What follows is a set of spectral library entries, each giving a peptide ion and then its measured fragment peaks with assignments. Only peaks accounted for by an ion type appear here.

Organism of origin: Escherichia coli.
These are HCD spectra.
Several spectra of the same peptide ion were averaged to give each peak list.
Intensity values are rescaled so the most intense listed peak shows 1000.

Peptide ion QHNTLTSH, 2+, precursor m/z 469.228
(101.07; 25) a1,
(110.07; 896) H immonium,
(138.07; 21) y1-H2O,
(156.08; 1000) y1,
(216.10; 67) int. NT,
(220.12; 252) y4-H2O^2,
(225.10; 192) y2-H2O,
(243.11; 309) y2,
(248.11; 248) b2-H2O,
(249.10; 415) b2-NH3,
(252.11; 41) int. HN,
(266.12; 44) b2,
(311.17; 24) int. NTL-H2O,
(326.14; 24) y3-H2O,
(329.18; 26) int. NTL,
(344.16; 151) y3,
(362.16; 57) b3-H2O,
(363.14; 118) b3-NH3,
(405.20; 49) y7^2,
(457.24; 55) y4,
(460.22; 91) precursor-H2O^2,
(463.20; 41) b4-H2O,
(464.19; 106) b4-NH3,
(558.29; 68) y5,
(576.29; 27) b5-H2O,
(654.32; 24) y6-H2O,
(655.31; 34) y6-NH3,
(672.33; 91) y6
Reliability: almost certain

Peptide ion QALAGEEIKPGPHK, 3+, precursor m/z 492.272
(101.07; 161) a1,
(102.05; 178) E immonium,
(110.07; 305) H immonium,
(129.07; 116) int. AG,
(129.10; 1000) y1-H2O,
(130.09; 227) y1-NH3,
(147.11; 372) y1,
(159.08; 133) int. GE-CO,
(172.11; 190) a2,
(182.09; 203) b2-H2O,
(183.08; 95) b2-NH3,
(187.07; 248) int. GE,
(200.10; 100) b2,
(235.12; 88) int. PH,
(258.11; 93) int. AGE,
(259.09; 60) int. EE,
(266.16; 64) y2-H2O,
(284.17; 101) y2,
(295.18; 93) b3-H2O,
(296.16; 145) b3-NH3,
(316.11; 208) int. GEE,
(366.21; 65) b4-H2O,
(381.23; 146) y3,
(387.15; 139) int. AGEE,
(389.19; 164) int. PGPH,
(423.24; 62) b5-H2O,
(438.25; 145) y4,
(535.30; 920) y5,
(546.30; 169) y10^2,
(552.28; 159) b6-H2O,
(581.82; 143) y11^2,
(663.39; 242) y6,
(681.32; 259) b7-H2O,
(776.48; 114) y7,
(794.40; 60) b8-H2O,
(905.52; 90) y8
Reliability: almost certain

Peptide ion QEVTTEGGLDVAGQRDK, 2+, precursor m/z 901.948
(101.07; 354) a1,
(102.05; 172) E immonium,
(129.07; 230) int. AG,
(129.10; 505) y1-H2O,
(130.09; 253) y1-NH3,
(147.11; 225) y1,
(173.13; 121) int. VT-CO,
(183.11; 131) int. VT-H2O,
(187.07; 161) int. EG,
(201.12; 215) int. VT,
(213.09; 291) int. TE-H2O,
(230.11; 699) a2,
(231.10; 120) int. TE,
(240.10; 829) b2-H2O,
(241.08; 349) b2-NH3,
(258.11; 1000) b2,
(339.16; 365) b3-H2O,
(340.15; 347) b3-NH3,
(345.14; 185) int. TEGG,
(357.18; 326) b3,
(441.20; 131) b4-NH3,
(603.32; 311) y5,
(674.36; 380) y6,
(756.40; 131) y7-NH3,
(773.42; 777) y7,
(888.45; 262) y8,
(893.43; 139) precursor-NH3^2,
(1058.55; 233) y10,
(1115.58; 683) y11,
(1244.61; 286) y12,
(1345.67; 297) y13,
(1446.71; 230) y14,
(1447.72; 305) y14 isotope,
(1545.77; 124) y15
Reliability: almost certain

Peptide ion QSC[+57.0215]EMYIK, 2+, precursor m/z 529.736
(101.07; 161) a1,
(102.06; 59) E immonium,
(129.10; 516) y1-H2O,
(130.09; 641) y1-NH3,
(133.04; 668) C(cam) immonium,
(136.08; 547) Y immonium,
(147.11; 1000) y1,
(188.10; 93) a2,
(198.09; 152) b2-H2O,
(199.07; 322) b2-NH3,
(216.10; 87) b2,
(242.19; 71) y2-H2O,
(260.20; 491) y2,
(261.09; 82) int. EM,
(267.12; 67) int. MY-CO,
(290.08; 253) int. C[+57.0215]E,
(295.11; 130) int. MY,
(358.12; 52) b3-H2O,
(359.10; 177) b3-NH3,
(377.11; 72) int. SC[+57.0215]E,
(406.14; 50) int. EMY-H2O,
(421.12; 219) int. C[+57.0215]EM,
(422.19; 64) y6^2,
(423.26; 329) y3,
(424.15; 103) int. EMY,
(487.16; 221) b4-H2O,
(488.14; 419) b4-NH3,
(508.15; 50) int. SC[+57.0215]EM,
(520.73; 358) precursor-H2O^2,
(554.30; 324) y4,
(584.18; 88) int. C[+57.0215]EMY,
(618.20; 493) b5-H2O,
(619.20; 102) b5-H2O isotope,
(665.33; 140) y5-H2O,
(683.34; 288) y5,
(781.26; 488) b6-H2O,
(843.37; 213) y6,
(894.35; 69) b7-H2O,
(930.41; 147) y7
Reliability: almost certain

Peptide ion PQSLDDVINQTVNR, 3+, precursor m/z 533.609
(158.09; 114) y1-NH3,
(175.12; 785) y1,
(226.12; 483) b2,
(272.13; 146) y2-NH3,
(289.16; 167) y2,
(295.14; 144) b3-H2O,
(313.15; 207) b3,
(388.23; 303) y3,
(408.22; 123) b4-H2O,
(426.24; 153) b4,
(489.27; 848) y4,
(523.25; 113) b5-H2O,
(541.26; 395) b5,
(617.34; 410) y5,
(638.28; 179) b6-H2O,
(656.29; 709) b6,
(714.35; 355) y6-NH3,
(727.36; 116) a7,
(731.38; 1000) y6,
(755.36; 161) b7,
(827.44; 123) y7-NH3,
(844.46; 122) y7
Reliability: almost certain